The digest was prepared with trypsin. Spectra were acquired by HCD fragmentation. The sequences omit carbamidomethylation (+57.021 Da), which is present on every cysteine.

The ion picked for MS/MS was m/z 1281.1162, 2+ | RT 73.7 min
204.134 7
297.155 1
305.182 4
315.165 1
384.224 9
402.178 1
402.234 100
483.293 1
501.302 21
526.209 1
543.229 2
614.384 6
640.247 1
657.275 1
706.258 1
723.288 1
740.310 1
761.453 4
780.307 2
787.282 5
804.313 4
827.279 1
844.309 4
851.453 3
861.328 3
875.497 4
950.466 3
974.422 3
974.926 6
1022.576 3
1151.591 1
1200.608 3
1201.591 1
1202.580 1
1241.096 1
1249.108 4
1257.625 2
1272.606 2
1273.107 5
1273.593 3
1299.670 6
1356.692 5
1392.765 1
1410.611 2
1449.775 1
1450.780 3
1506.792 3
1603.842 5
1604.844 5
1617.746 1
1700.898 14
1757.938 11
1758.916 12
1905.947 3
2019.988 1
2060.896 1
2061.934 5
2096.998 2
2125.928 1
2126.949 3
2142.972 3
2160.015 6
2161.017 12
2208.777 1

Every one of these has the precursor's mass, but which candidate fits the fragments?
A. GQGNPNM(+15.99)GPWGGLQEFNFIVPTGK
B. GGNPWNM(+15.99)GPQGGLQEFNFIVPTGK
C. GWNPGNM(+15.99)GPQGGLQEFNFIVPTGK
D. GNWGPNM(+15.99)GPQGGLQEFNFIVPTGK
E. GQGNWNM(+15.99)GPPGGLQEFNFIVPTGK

E
In terms of matched b and y ions, the counts are 15 for A, 15 for B, 15 for C, 15 for D and 20 for E.

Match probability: 99%
Peak identities: 402.234 y4 | 501.302 y5 | 1700.898 y16 | 2161.017 b20 isotope | 1757.938 y17 | 384.224 y4-H2O | 204.134 y2 | 2160.015 b20 | 614.384 y6 | 1604.844 y15 isotope | 787.282 b7-NH3 | 1273.107 parent-NH3++ isotope | 1603.842 y15 | 305.182 y3 | 844.309 b8-NH3 | 875.497 y8 | 1249.108 parent-CH4SO++ | 761.453 y7 | 804.313 b7 | 2142.972 b20-NH3 | 861.328 b8 | 1506.792 y14 | 1022.576 y9 | 543.229 b5 | 1272.606 parent-NH3++ | 1410.611 b14 | 640.247 b6-NH3 | 740.310 b7-CH4SO | 483.293 y5-H2O | 1449.775 y13 | 526.209 b5-NH3 | 657.275 b6 | 1392.765 y12